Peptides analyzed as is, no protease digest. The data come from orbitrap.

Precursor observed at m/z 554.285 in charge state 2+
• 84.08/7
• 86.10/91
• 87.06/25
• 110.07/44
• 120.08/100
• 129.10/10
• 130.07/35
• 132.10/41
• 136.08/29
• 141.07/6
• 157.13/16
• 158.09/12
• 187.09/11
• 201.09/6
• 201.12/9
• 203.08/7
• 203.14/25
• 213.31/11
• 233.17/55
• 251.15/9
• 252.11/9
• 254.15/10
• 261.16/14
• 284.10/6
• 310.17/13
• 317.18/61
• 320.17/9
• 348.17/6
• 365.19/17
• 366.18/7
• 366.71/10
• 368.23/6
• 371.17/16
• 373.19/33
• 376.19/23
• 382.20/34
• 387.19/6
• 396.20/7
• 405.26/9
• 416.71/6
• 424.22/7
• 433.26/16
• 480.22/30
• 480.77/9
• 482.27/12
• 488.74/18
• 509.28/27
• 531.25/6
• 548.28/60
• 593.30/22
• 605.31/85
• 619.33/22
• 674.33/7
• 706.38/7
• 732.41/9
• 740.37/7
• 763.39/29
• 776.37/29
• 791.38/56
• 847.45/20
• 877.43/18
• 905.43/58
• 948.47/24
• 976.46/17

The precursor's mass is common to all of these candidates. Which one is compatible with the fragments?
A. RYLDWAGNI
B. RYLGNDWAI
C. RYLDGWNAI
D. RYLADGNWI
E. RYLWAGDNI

Candidate C. Matched b and y ions per candidate: 6 for A, 7 for B, 11 for C, 6 for D and 7 for E.

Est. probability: 99%
Assignments:
- y(1), 132.10
- y(2), 203.14
- b(2), 320.17
- b(3), 433.26
- b(4), 548.28
- b(5), 605.31
- b(6), 791.38
- b(6)++, 396.20
- b(7), 905.43
- b(8), 976.46
- b(8)++, 488.74
- b(4)-NH3, 531.25
- b(6)-H2O++, 387.19
- b(8)-NH3++, 480.22
- a(3), 405.26
- a(6), 763.39
- a(7), 877.43
- a(8), 948.47
- immonium L/I, 86.10
- immonium N, 87.06
- immonium Y, 136.08
Likely interfering peptide: FLDIHNIHV, 2+, precursor 554.30. Ions: b(2) 261.16, y(3) 368.23, b(3) 376.19, y(4) 482.27, y(5) 619.33, b(6) 740.37, y(7) 847.45